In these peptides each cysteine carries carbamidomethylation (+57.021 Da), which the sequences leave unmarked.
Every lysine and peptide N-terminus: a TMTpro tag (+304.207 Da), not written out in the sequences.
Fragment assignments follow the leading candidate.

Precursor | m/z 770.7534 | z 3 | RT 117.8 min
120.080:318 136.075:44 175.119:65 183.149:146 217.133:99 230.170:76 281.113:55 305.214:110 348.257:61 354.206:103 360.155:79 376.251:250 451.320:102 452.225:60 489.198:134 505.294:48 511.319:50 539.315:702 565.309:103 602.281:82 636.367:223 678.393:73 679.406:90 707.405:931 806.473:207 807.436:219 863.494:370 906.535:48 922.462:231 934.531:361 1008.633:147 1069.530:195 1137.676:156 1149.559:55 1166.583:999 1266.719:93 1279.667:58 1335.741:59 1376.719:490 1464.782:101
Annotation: y9 at 1166.583, b4 at 707.405, b2 at 539.315, y11 at 1376.719, b6 at 863.494, b7 at 934.531, imm. F at 120.080, b1 at 376.251, y7 at 922.462, b3 at 636.367, y6 at 807.436, b5 at 806.473, y8 at 1069.530, internal-PFDE at 489.198, whole tag at 305.214, y4 at 565.309, a4 at 679.406, internal-PFDEI at 602.281, internal-PFD at 360.155, y5 at 678.393, y1 at 175.119, a1 at 348.257, y3 at 452.225, y10 at 1279.667, y9-NH3 at 1149.559, a2 at 511.319, a7 at 906.535, imm. Y at 136.075
Peptide call: AYPAVGAPIPFDEILYNR
Match confidence: very strong, 99%
Modified residues: only the fixed ones
Monoisotopic mass: 2309.2381 Da
Intensity explained: 85%
Backbone bonds with an ion: 16 of 17
Protein: Collagen alpha-1(X) chain (Col10a1, Q05306)
Location: 561-578
Taxon: Mus musculus
Stretches of unproven order: Y16-N17

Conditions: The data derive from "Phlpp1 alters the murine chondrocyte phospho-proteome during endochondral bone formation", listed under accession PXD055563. Origin (species): Mus musculus. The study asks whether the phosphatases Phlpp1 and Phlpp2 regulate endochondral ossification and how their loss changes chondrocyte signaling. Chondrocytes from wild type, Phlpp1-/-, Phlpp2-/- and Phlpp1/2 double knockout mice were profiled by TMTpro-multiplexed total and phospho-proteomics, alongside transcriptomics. The sample: material: chondrocytes; extract: phosphopeptide enriched (Fe-NTA); fraction: 10. The digesting enzyme was trypsin. Spectra from Orbitrap Fusion Lumos.